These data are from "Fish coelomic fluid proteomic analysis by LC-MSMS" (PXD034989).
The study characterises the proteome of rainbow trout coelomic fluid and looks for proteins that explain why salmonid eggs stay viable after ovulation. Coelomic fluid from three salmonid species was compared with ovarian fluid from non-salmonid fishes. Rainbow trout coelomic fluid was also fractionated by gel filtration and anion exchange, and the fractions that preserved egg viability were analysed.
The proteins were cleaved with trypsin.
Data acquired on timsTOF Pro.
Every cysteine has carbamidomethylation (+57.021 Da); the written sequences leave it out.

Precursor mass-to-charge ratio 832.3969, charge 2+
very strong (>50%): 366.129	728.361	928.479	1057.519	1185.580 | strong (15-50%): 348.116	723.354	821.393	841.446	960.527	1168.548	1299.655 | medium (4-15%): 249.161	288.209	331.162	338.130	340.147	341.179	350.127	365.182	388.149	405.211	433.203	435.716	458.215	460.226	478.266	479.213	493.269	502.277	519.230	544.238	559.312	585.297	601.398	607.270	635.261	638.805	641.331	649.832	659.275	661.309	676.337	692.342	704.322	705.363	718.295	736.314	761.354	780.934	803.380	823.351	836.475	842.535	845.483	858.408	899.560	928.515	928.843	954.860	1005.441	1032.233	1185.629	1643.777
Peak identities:
y3 +MSK	365.182
y4 +I	478.266
y5 +Y	641.331
y6 +S	728.361
y7 +I	841.446
y8 +S	928.479
y9 +E	1057.519
y10 +Q	1185.580
y11^2 +I	649.832
b3 +DSY	366.129
b4 +I	479.213
b5 +Q	607.270
b6 +E	736.314
b7 +S	823.351
y10-17	1168.548
b3-18	348.116
b9-18	1005.441
a3	338.130
int. YIQ	405.211
Putative peptide: DSYIQESISYIMSK
ID confidence: 0.99
Other contenders: nothing close
Modified residues: none
Formula: C73H114N16O26S
Precursor error: -1.1 ppm
Matched intensity: 64%
Measured neutral mass: 1662.779 Da